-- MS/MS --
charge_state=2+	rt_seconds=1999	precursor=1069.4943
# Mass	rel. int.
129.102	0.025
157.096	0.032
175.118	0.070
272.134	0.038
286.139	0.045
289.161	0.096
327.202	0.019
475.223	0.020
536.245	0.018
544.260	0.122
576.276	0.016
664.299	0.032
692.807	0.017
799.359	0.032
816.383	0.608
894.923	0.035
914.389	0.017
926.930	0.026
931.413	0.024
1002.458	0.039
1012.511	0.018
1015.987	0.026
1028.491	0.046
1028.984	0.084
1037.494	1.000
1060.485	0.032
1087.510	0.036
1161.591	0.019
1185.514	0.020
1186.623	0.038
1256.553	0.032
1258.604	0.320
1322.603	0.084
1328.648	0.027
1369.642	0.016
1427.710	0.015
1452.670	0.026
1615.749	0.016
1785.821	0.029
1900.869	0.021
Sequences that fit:
1. GVEVGYM(+15.99)LADRDPE(+14.02)TGENR (prob. 85%)
Modified residues: oxidation on M7 and methylation on E14 | Formula: C88H140N26O34S | Mass error: -0.3 ppm | Intensity explained: 86% | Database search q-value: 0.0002
Identified fragments:
129.102 → a2+
157.096 → b2+
175.118 → y1+
272.134 → y2-NH3+
286.139 → b3+
289.161 → y2+
475.223 → y4+
544.260 → y9++
576.276 → y5+
799.359 → y7-NH3+
816.383 → y7+
894.923 → y16-CH4SO++
914.389 → y8-NH3+
926.930 → y16++
931.413 → y8+
1037.494 → precursor-CH4SO++
1060.485 → precursor-H2O++
1087.510 → y9+
1185.514 → y10-NH3+
1256.553 → y11-NH3+
1258.604 → b12-CH4SO+
1322.603 → b12+
1369.642 → y12-NH3+
1785.821 → b17-CH4SO+

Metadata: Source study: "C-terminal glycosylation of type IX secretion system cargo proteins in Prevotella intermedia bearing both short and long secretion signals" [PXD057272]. Material from Prevotella intermedia ATCC 25611 = DSM 20706 was analysed. Sample details: strain: ATCC 25611; medium: brain-heart infusion and tryptic soy broth with hemin, vitamin K and cysteine; time: 24 h growth. Proteolysis: trypsin. Run on Orbitrap Fusion Lumos.